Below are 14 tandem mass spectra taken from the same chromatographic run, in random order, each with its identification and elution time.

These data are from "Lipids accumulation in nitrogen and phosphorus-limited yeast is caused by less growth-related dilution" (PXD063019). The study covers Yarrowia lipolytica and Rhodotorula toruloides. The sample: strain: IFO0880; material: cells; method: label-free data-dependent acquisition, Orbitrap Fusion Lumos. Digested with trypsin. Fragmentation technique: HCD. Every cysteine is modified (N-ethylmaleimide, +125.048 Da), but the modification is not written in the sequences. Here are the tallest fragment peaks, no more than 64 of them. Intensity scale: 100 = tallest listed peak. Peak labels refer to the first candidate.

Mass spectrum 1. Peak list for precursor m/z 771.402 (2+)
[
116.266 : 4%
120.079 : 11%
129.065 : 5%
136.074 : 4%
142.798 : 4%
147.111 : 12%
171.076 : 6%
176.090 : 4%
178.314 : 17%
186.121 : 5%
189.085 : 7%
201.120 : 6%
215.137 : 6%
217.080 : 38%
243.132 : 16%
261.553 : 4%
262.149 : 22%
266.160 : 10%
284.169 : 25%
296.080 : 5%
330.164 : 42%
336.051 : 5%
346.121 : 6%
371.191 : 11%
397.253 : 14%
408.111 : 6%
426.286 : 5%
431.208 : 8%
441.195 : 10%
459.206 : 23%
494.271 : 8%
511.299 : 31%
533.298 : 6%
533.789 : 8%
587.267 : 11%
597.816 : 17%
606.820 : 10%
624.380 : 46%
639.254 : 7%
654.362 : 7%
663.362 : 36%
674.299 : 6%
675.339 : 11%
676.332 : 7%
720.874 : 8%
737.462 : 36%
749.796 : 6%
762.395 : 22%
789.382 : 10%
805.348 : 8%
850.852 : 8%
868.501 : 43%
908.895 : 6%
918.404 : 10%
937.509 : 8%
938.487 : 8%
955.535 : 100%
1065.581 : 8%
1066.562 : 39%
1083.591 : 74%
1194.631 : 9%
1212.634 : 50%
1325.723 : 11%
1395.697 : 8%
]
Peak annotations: y1 147.111 | a2 189.085 | internal LE-CO 215.137 | b2 217.080 | internal LE 243.132 | y2-H2O 266.160 | y2 284.169 | b3 330.164 | internal LEQ 371.191 | y3 397.253 | a4 431.208 | b4-H2O 441.195 | b4 459.206 | y4-NH3 494.271 | y4 511.299 | y9-H2O++ 533.298 | y9-NH3++ 533.789 | b5 587.267 | y10-H2O++ 597.816 | y10++ 606.820 | y5 624.380 | y11-H2O++ 654.362 | y11++ 663.362 | b6 674.299 | y12++ 720.874 | y6 737.462 | parent-H2O++ 762.395 | y7 868.501 | y8 955.535 | y9-H2O 1065.581 | y9-NH3 1066.562 | y9 1083.591 | y10-H2O 1194.631 | y10 1212.634 | y11 1325.723 | b12 1395.697
Proposed peptides: {"TDLEQSMLLNLHK": "firm"}
RT (min): 63.3

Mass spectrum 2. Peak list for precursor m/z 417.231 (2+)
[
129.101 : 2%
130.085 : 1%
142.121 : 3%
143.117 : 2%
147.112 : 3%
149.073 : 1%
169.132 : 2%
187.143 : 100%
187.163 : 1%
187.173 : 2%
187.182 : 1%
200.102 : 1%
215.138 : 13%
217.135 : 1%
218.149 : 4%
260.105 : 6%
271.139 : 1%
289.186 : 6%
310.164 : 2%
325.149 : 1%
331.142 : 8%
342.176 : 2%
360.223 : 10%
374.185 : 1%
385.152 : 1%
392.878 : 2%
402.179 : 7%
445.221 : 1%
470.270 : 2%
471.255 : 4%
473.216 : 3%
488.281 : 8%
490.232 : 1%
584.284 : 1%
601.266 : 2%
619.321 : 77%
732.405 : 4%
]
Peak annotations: y1-H2O 129.101 | y1-NH3 130.085 | y1 147.112 | a2 187.143 | internal QA 200.102 | b2 215.138 | y2 218.149 | internal MQ 260.105 | internal QAA 271.139 | y3 289.186 | y6++ 310.164 | internal MQA 331.142 | internal QAAA 342.176 | y4 360.223 | internal MQAA 402.179 | y5-NH3 471.255 | y5 488.281 | y6 619.321 | y7 732.405
Proposed peptides: {"TIMQAAAK": "firm"}
RT (min): 23.1

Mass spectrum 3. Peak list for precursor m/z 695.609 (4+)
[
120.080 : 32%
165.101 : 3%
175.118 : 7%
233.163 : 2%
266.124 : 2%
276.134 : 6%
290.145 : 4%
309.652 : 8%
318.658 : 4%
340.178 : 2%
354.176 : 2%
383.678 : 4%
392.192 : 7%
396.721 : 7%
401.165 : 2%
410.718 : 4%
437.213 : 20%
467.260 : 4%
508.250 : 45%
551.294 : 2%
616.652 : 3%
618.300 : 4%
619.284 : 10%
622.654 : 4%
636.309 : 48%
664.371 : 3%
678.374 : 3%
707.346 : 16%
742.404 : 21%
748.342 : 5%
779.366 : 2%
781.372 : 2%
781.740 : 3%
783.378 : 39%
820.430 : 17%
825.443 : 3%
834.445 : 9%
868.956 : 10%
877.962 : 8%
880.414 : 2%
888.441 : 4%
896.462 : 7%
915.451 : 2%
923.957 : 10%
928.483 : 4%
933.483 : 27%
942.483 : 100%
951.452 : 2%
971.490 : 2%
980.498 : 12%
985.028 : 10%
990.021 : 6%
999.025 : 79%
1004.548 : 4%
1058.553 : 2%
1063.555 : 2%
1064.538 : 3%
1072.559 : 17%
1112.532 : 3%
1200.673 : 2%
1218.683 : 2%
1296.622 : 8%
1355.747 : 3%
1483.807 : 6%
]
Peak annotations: F immonium 120.080 | y1 175.118 | internal HQ 266.124 | internal FQ 276.134 | y2 290.145 | b6-H2O++ 309.652 | b6++ 318.658 | b7++ 354.176 | y6-NH3++ 383.678 | y6++ 392.192 | internal PSSE 401.165 | b8++ 410.718 | y3 437.213 | b9++ 467.260 | b5 508.250 | b6-H2O 618.300 | b6-NH3 619.284 | b6 636.309 | b13++ 678.374 | b7 707.346 | b14++ 742.404 | y13++ 781.372 | b22+++ 781.740 | y6 783.378 | b8 820.430 | b16-H2O++ 825.443 | b16++ 834.445 | b17-H2O++ 868.956 | b17++ 877.962 | y15++ 888.441 | y7 896.462 | y16-NH3++ 915.451 | y16++ 923.957 | b18-H2O++ 933.483 | b18++ 942.483 | y17-H2O++ 971.490 | y17++ 980.498 | b19-H2O++ 990.021 | b19++ 999.025 | b10 1004.548 | b20-H2O++ 1063.555 | b20++ 1072.559 | y9 1112.532 | b12-H2O 1200.673 | b12 1218.683 | y11 1296.622 | b13 1355.747 | b14 1483.807
Proposed peptides: {"LAEHGQAILATIHQPSSELFQAFDR": "firm"}
RT (min): 77.1

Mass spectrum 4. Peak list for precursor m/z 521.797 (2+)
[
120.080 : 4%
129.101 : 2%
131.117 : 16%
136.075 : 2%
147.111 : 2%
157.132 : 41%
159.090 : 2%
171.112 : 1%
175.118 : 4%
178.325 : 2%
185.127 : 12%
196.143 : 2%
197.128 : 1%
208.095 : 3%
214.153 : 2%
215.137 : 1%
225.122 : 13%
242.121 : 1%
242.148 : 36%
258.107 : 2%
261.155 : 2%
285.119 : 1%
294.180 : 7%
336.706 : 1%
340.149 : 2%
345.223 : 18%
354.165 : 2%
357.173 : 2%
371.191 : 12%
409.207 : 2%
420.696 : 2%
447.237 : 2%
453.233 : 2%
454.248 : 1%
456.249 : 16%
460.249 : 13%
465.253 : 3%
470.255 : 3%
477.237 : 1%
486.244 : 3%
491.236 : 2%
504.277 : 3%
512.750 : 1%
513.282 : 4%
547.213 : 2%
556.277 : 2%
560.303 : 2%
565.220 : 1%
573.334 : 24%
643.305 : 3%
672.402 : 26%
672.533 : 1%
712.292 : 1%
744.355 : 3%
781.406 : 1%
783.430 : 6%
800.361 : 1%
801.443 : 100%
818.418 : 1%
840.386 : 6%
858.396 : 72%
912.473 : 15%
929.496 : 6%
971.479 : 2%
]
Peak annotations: internal GL 171.112 | y1 175.118 | a2 214.153 | b2-NH3 225.122 | b2 242.148 | internal QE 258.107 | y6++ 336.706 | y3 345.223 | b3-NH3 354.165 | internal QEV 357.173 | b3 371.191 | b4-NH3 453.233 | y8-H2O++ 456.249 | y4 460.249 | y8++ 465.253 | b4 470.255 | parent-NH3++ 513.282 | y5 573.334 | y6 672.402 | y7-H2O 783.430 | y7 801.443 | y8-NH3 912.473 | y8 929.496
Proposed peptides: {"LQEVLDGLR": "firm"}
RT (min): 53.2

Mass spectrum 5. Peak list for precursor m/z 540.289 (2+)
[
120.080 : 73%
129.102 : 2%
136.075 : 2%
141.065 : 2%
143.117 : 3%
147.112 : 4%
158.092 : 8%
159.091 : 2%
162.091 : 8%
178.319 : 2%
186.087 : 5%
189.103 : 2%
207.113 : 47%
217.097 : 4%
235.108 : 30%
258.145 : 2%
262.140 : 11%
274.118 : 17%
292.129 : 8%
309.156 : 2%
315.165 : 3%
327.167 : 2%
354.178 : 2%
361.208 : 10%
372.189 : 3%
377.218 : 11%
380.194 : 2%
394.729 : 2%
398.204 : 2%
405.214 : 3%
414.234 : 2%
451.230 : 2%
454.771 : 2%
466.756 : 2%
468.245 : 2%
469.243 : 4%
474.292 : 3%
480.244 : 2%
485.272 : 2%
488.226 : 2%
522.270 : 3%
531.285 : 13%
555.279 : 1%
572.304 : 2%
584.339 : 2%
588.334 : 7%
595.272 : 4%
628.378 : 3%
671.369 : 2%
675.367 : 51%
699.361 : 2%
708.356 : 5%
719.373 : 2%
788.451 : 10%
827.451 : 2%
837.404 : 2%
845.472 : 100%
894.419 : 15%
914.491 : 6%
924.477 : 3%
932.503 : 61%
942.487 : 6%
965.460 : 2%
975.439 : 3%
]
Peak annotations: F immonium 120.080 | y1-H2O 129.102 | y1 147.112 | a2 207.113 | b2-H2O 217.097 | b2 235.108 | internal SGL 258.145 | y2 262.140 | b3-H2O 274.118 | b3 292.129 | internal LSN 315.165 | y3 361.208 | internal GLSN 372.189 | a4 377.218 | y7++ 394.729 | b4 405.214 | y8-H2O++ 414.234 | y9++ 466.756 | y4 474.292 | parent-H2O++ 531.285 | y5 588.334 | y6 675.367 | b7 719.373 | y7 788.451 | y8 845.472 | y9-H2O 914.491 | y9 932.503
Proposed peptides: {"FSGLSNIVDK": "firm"}
RT (min): 52.9

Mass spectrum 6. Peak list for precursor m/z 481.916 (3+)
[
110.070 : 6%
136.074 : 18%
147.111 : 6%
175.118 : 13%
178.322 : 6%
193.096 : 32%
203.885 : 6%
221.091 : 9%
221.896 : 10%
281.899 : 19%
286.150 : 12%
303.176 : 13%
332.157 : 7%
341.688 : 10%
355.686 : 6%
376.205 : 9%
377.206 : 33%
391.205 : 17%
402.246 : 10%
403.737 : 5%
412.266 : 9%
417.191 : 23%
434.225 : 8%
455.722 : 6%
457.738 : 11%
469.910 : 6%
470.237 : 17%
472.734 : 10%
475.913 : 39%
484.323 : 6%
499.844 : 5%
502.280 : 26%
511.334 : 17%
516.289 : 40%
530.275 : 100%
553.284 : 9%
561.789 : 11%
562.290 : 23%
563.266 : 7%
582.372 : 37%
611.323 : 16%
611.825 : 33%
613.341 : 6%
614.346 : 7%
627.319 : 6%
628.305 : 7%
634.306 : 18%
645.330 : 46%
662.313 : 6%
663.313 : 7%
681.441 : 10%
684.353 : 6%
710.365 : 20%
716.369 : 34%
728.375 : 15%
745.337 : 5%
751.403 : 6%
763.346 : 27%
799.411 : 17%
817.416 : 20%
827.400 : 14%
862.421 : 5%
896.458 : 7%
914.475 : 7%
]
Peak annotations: y1 175.118 | b2 286.150 | y2 303.176 | b6-H2O++ 355.686 | b7-H2O++ 391.205 | y3 402.246 | b3 417.191 | b8-H2O++ 455.722 | y8++ 457.738 | parent-H2O+++ 475.913 | a4 502.280 | y4 516.289 | b4 530.275 | y5-NH3 628.305 | y5 645.330 | b6-H2O 710.365 | y6 716.369 | b6 728.375 | b7 799.411 | y7 817.416 | y8-H2O 896.458 | y8 914.475
Proposed peptides: {"REMLPTAENVQR": "firm"}
Apparently also in the isolation window: RAAIVAVEAEGETK (3+), giving y1 147.111 | b4 412.266 | y4 434.225 | b5 511.334 | y5 563.266 | b6 582.372 | y6 634.306 | b7 681.441 | y7 763.346
RT (min): 33.4

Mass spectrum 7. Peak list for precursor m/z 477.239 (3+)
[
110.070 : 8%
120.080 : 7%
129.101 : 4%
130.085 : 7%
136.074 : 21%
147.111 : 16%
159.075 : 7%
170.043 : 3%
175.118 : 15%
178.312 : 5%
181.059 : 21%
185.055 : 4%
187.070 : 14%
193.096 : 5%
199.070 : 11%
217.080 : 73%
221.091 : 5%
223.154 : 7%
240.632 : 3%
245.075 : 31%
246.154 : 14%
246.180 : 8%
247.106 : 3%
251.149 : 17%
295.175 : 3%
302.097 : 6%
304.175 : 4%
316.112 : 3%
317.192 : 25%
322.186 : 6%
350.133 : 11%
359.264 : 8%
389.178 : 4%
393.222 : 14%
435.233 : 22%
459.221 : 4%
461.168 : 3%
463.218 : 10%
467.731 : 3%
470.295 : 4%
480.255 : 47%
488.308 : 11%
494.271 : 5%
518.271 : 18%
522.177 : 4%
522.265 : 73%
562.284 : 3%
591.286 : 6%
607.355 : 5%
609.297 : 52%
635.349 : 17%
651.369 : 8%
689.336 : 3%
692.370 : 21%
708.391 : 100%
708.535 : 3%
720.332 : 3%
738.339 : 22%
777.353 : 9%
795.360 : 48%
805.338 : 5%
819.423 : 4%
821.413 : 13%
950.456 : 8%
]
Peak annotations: H immonium 110.070 | Y immonium 136.074 | internal GE-CO 159.075 | y1 175.118 | internal GE 187.070 | a2 223.154 | y4++ 240.632 | y2 246.154 | b2 251.149 | b3-H2O 304.175 | internal GEE 316.112 | y3 317.192 | b3 322.186 | y7-H2O++ 389.178 | b4 393.222 | y4 480.255 | a5 494.271 | b5 522.265 | y5-H2O 591.286 | a6 607.355 | y5 609.297 | b6 635.349 | b7 692.370 | y6-H2O 720.332 | y6 738.339 | y7-H2O 777.353 | y7 795.360 | b8 821.413 | b9 950.456
Proposed peptides: {"HLAAEIGEEYAAR": "firm"}
RT (min): 39.2

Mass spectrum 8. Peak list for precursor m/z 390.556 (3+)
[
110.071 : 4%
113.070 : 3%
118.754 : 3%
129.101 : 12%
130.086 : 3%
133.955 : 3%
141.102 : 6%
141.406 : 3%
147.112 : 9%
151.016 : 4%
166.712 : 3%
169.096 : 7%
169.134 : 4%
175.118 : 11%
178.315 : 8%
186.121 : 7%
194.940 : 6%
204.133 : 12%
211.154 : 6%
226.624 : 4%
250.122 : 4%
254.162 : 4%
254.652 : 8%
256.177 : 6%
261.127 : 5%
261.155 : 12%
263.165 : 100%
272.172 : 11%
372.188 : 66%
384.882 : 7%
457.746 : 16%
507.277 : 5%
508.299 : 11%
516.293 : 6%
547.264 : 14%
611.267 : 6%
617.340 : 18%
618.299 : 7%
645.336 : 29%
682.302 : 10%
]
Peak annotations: y1 175.118 | y2-H2O 254.162 | y4-NH3++ 254.652 | b2 256.177 | y4++ 263.165 | y2 272.172 | parent-NH3+++ 384.882 | y7++ 457.746 | y8++ 507.277 | y4-NH3 508.299 | b4 516.293 | a5 617.340 | b5 645.336
Proposed peptides: {"RVPYEPRPR": "firm"}
RT (min): 18.7

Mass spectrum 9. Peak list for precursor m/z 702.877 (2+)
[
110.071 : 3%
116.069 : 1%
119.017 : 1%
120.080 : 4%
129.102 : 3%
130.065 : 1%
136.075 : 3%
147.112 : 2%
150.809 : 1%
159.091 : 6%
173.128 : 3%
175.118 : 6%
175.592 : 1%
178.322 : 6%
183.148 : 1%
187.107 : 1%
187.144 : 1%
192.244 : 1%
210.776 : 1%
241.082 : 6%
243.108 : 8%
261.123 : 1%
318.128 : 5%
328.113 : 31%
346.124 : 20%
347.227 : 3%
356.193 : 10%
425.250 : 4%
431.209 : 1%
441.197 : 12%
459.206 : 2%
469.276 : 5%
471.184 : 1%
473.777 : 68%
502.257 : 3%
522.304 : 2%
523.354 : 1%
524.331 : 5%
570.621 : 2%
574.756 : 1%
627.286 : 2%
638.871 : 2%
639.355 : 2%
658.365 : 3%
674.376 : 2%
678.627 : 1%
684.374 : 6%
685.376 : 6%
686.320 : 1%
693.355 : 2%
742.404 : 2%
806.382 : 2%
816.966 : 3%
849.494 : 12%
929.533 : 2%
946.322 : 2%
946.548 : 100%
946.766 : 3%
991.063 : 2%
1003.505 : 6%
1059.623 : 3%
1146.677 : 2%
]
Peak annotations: H immonium 110.071 | a1 116.069 | y1 175.118 | b2-H2O 241.082 | a3 318.128 | b3-H2O 328.113 | b3 346.124 | y7++ 425.250 | b4-H2O 441.197 | b4 459.206 | y8++ 473.777 | y4 524.331 | y5 639.355 | y7 849.494 | y8 946.548 | y9 1059.623
Proposed peptides: {"[Acetyl]-TDSLPPIDHLVR": "firm"}
RT (min): 71.7

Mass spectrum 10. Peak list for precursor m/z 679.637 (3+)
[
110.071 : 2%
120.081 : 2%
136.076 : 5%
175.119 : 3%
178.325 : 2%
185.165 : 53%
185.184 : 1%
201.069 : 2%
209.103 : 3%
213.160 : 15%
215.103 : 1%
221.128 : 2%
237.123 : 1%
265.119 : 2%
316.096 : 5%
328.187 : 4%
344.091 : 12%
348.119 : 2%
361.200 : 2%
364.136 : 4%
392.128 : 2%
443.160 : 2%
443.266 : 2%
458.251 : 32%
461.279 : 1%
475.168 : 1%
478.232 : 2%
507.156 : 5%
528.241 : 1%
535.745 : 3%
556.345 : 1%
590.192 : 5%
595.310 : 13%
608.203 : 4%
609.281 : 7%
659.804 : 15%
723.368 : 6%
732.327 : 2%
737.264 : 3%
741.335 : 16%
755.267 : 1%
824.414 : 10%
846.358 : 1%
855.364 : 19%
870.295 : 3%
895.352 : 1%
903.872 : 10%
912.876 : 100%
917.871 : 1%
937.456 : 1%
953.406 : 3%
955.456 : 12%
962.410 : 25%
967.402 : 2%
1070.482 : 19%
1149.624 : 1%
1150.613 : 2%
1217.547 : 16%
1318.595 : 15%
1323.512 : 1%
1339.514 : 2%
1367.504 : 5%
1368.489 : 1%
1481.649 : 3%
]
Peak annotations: H immonium 110.071 | F immonium 120.081 | Y immonium 136.076 | y1 175.119 | a2 185.165 | b2 213.160 | internal VD 215.103 | internal YT-CO 237.123 | internal YT 265.119 | internal DC-CO 316.096 | b3 328.187 | internal DC 344.091 | y2 361.200 | internal CY 392.128 | internal VDC 443.160 | y3 458.251 | y7++ 478.232 | internal DCY 507.156 | y8++ 535.745 | y4 595.310 | internal DCYT 608.203 | y9++ 609.281 | y10++ 659.804 | y5 723.368 | y11-H2O++ 732.327 | y11++ 741.335 | y6 824.414 | y12-H2O++ 846.358 | y12++ 855.364 | y13-H2O++ 903.872 | y13++ 912.876 | y14-H2O++ 953.406 | y7 955.456 | y14++ 962.410 | y8 1070.482 | y9 1217.547 | y10 1318.595
Proposed peptides: {"IVDCYTFDMTQHPWR": "firm"}
RT (min): 72.0

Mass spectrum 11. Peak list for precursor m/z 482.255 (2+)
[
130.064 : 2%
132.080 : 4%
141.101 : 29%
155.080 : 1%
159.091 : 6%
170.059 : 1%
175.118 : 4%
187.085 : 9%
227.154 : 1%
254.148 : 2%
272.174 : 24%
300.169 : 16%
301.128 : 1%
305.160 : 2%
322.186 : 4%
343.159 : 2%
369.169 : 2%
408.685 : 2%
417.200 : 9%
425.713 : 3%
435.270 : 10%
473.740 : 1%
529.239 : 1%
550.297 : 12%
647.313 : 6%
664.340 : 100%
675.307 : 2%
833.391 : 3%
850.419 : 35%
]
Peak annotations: W immonium 159.091 | y1 175.118 | a2 272.174 | b2 300.169 | internal WN 301.128 | y2-NH3 305.160 | y2 322.186 | internal NDI 343.159 | y6-NH3++ 417.200 | y6++ 425.713 | y3 435.270 | parent-NH3++ 473.740 | b4 529.239 | y4 550.297 | y5-NH3 647.313 | y5 664.340 | y6-NH3 833.391 | y6 850.419
Proposed peptides: {"LWNDIFR": "firm"}
RT (min): 69.2

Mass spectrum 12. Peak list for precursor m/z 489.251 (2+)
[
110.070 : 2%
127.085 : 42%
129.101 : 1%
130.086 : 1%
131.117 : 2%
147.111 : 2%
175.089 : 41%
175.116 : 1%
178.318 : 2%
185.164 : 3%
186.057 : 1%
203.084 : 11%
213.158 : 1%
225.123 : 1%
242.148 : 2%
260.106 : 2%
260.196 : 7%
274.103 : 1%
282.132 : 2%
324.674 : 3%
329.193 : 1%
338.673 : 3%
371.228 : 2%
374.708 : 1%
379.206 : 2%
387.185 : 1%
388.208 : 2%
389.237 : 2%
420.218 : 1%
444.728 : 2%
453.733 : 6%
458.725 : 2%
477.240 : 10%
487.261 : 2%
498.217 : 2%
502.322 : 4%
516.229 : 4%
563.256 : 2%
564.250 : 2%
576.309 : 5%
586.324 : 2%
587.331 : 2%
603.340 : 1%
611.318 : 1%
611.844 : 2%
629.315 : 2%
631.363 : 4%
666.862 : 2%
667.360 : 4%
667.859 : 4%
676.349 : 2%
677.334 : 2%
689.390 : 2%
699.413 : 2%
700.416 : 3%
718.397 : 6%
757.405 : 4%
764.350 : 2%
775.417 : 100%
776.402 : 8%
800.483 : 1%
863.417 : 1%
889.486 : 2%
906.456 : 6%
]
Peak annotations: y1-H2O 129.101 | y1-NH3 130.086 | y1 147.111 | a2 175.089 | b2 203.084 | b3 260.106 | y2 260.196 | internal GSE 274.103 | y3-H2O 371.228 | y7-H2O++ 379.206 | internal GSEL 387.185 | y7++ 388.208 | y3 389.237 | y8-H2O++ 444.728 | y8++ 453.733 | y4 502.322 | y5 631.363 | y6 718.397 | y7-H2O 757.405 | y7 775.417 | y8 906.456
Proposed peptides: {"AMGSELELK": "firm"}
Apparently also in the isolation window: LQEGVHVIVGTPGR (3+), giving b2 242.148 | y3 329.193 | y5 487.261 | y6 586.324 | y7 699.413
RT (min): 42.7

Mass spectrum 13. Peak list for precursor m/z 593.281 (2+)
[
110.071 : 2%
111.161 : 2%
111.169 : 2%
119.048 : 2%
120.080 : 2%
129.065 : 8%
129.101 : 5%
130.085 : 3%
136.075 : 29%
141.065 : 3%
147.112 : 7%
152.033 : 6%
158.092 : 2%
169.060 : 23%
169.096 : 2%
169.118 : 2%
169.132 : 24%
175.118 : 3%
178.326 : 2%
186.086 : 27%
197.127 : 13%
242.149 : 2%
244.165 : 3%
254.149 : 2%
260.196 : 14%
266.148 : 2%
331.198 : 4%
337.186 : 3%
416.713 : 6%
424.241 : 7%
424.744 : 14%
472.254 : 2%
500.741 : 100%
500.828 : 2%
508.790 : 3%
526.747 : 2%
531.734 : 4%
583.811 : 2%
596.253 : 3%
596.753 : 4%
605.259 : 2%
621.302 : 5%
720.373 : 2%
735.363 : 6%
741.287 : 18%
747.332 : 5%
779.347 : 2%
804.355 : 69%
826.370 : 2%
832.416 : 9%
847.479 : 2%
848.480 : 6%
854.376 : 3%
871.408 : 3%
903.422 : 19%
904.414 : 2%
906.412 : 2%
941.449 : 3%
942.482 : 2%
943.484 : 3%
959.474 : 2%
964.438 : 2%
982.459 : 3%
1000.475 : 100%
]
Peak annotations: y1-H2O 129.101 | y1-NH3 130.085 | y1 147.112 | a2 158.092 | b2-NH3 169.060 | internal PV-CO 169.132 | b2 186.086 | internal PV 197.127 | internal PVG 254.149 | y2 260.196 | y9++ 500.741 | y6 747.332 | y7 804.355 | y8 903.422 | y9-H2O 982.459 | y9 1000.475
Proposed peptides: {"GQPVGGCSDLK": "firm"}
RT (min): 36.3

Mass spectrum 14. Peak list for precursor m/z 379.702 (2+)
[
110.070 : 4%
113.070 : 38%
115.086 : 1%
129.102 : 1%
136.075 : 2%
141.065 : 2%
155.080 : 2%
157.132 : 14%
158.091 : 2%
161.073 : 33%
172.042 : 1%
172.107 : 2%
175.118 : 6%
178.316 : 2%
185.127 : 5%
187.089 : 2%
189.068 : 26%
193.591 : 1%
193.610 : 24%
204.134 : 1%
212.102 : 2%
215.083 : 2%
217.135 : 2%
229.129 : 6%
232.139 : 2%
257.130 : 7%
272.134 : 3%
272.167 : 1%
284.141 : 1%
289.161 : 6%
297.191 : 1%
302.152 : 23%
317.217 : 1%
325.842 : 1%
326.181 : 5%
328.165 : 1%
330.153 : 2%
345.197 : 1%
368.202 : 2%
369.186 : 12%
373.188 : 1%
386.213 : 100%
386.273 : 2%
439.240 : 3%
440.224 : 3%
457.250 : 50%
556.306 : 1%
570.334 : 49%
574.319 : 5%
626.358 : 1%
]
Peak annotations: internal PG 155.080 | internal LA-CO 157.132 | y1-NH3 158.091 | a2 161.073 | y1 175.118 | internal LA 185.127 | b2 189.068 | y4++ 193.610 | internal PGG 212.102 | y5++ 229.129 | y2 232.139 | y3-NH3 272.134 | b3-H2O 284.141 | y3 289.161 | b3 302.152 | a4 345.197 | y4-H2O 368.202 | y4-NH3 369.186 | b4 373.188 | y4 386.213 | y5-NH3 440.224 | y5 457.250 | y6 570.334
Proposed peptides: {"GMLAPGGR": "firm"}
RT (min): 26.3